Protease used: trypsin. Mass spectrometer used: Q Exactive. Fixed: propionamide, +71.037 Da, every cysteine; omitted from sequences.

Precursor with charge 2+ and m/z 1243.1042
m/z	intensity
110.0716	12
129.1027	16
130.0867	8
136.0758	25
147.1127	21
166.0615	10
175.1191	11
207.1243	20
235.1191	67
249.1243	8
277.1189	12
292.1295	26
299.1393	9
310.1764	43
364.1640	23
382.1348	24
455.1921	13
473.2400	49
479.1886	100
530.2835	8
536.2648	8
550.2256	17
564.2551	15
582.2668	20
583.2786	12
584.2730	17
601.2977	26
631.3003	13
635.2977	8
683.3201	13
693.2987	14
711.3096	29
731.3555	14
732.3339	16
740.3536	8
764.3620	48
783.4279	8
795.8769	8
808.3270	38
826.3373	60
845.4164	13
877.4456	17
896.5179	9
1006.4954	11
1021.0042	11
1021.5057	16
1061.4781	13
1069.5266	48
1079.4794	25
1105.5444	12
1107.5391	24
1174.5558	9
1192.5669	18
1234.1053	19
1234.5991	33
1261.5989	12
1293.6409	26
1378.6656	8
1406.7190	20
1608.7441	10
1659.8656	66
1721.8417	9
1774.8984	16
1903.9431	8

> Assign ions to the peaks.
110.07 imm. H; 129.10 y1-H2O; 130.09 y1-NH3; 136.08 imm. Y; 147.11 y1; 207.12 internal PH-CO; 235.12 internal PH; 249.12 a2; 277.12 b2; 292.13 internal YQ; 310.18 y2; 364.16 internal PHE; 382.13 internal HED; 455.19 internal YQY; 473.24 y3; 479.19 internal PHED; 564.26 b5-H2O; 582.27 b5; 584.27 y4-NH3; 601.30 y4; 631.30 b12-H2O++; 683.32 a6; 693.30 b6-H2O; 711.31 b6; 731.36 b14-H2O++; 740.35 b14++; 764.36 y5; 795.88 b15-H2O++; 808.33 b7-H2O; 826.34 b7; 877.45 y6; 1006.50 y7; 1021.00 y17++; 1021.51 y17++ M+1; 1061.48 b10-H2O; 1069.53 y18++; 1079.48 b10; 1107.54 y8; 1174.56 b11-H2O; 1192.57 b11; 1234.11 prec-H2O++; 1234.60 prec-H2O++ M+1; 1293.64 y10; 1378.67 b13; 1406.72 y11; 1608.74 b15; 1659.87 y14; 1721.84 b16; 1774.90 y15; 1903.94 y16

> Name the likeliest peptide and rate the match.
1. EFAPHEDPGVISVTEIYQYYK - 99%

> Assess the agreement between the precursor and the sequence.
Error +3.6 ppm vs. calculated m/z 1243.0997.

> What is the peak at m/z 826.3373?
The identity of the m/z 826.3373 peak is b7: the first 7 residues (EFAPHED), charge 1+.

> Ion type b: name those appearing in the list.
b2, b5, b6, b7, b10, b11, b13, b14, b15 and b16.

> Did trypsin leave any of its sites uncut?
Zero missed sites.